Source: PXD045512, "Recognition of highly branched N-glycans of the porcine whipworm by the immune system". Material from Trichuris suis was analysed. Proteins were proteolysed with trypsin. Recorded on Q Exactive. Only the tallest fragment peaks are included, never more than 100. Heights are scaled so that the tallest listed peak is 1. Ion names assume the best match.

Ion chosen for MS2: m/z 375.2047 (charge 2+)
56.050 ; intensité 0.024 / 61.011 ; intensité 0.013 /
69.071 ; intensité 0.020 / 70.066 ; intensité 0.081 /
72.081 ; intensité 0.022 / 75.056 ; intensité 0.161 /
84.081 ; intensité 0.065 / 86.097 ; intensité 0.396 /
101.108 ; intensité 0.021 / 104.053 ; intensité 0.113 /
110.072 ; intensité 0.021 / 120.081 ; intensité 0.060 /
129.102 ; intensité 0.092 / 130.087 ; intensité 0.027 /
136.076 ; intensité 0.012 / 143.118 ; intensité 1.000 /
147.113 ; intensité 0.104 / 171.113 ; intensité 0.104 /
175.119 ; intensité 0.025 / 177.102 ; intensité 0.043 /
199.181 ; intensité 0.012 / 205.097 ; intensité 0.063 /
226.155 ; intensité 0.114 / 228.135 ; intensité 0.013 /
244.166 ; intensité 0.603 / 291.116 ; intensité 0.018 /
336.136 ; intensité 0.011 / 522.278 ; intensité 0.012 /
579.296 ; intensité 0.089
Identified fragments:
ion	m/z
y1	147.11
y2	244.17
y4	522.28
y5	579.30
b2	171.11
b3	228.14
y1-18	129.10
y1-17	130.09
y2-18	226.16
a2	143.12
internal-GF-28	177.10
internal-GF	205.10
internal-GFM	336.14
imm(P)	70.07
imm(K-17)	84.08
imm(L/I)	86.10
imm(K)	101.11
imm(M)	104.05
imm(F)	120.08
Peptide call: GIGFMPK - 0.90
Chemical formula: C35H56N8O8S
Error: +0.9 ppm
Explained intensity: 90%
Precursor neutral mass: 748.395 Da